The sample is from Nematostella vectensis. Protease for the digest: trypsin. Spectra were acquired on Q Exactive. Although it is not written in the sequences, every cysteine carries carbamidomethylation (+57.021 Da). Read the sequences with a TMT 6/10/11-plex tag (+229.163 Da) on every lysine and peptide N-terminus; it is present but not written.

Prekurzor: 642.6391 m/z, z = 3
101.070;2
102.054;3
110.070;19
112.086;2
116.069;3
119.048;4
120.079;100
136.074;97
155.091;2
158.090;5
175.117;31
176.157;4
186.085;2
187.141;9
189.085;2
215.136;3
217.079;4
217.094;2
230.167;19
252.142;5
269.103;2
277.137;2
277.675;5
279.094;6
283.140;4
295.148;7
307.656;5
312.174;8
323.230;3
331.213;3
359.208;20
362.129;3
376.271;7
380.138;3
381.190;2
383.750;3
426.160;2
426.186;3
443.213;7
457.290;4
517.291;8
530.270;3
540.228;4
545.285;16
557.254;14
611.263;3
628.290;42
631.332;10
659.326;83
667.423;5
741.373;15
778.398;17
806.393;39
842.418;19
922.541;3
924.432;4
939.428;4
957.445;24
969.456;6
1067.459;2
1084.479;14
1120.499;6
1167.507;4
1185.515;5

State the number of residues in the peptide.
It has 13 residues.

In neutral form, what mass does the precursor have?
Mass (neutral) 1924.895 Da, computed as (m/z − 1.00728) × 3.

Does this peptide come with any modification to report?
No, there is none to report.

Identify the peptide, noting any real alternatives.
EWNFYDTLANMHR, very strong, 99%

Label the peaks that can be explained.
immonium E at 102.05 | immonium H at 110.07 | immonium R-NH3 at 112.09 | immonium F at 120.08 | immonium Y at 136.07 | y(1)-NH3 at 158.09 | y(1) at 175.12 | internal AN at 186.09 | internal TL-CO at 187.14 | internal DT-CO at 189.09 | internal TL at 215.14 | internal DT at 217.08 | intact tag at 230.17 | internal MH at 269.10 | internal YD at 279.09 | y(2)-NH3 at 295.15 | y(2) at 312.17 | a(1) at 331.21 | b(1) at 359.21 | internal YDT-H2O at 362.13 | internal YDT at 380.14 | internal FYD at 426.16 | y(3)-NH3 at 426.19 | y(3) at 443.21 | a(2) at 517.29 | y(4)-NH3 at 540.23 | b(2) at 545.29 | y(4) at 557.25 | y(5)-NH3 at 611.26 | y(5) at 628.29 | a(3) at 631.33 | b(3) at 659.33 | y(6) at 741.37 | a(4) at 778.40 | b(4) at 806.39 | y(7) at 842.42 | y(8)-H2O at 939.43 | y(8) at 957.45 | b(5) at 969.46 | b(6)-NH3 at 1067.46 | b(6) at 1084.48 | y(9) at 1120.50 | b(7)-H2O at 1167.51

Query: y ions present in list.
y1, y2, y3, y4, y5, y6, y7, y8 and y9.

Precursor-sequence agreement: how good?
With a calculated m/z of 642.6437, the error comes to -7.2 ppm.

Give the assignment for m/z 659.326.
For m/z 659.326, the assignment is b(3): the first 3 residues (EWN), charge 1+.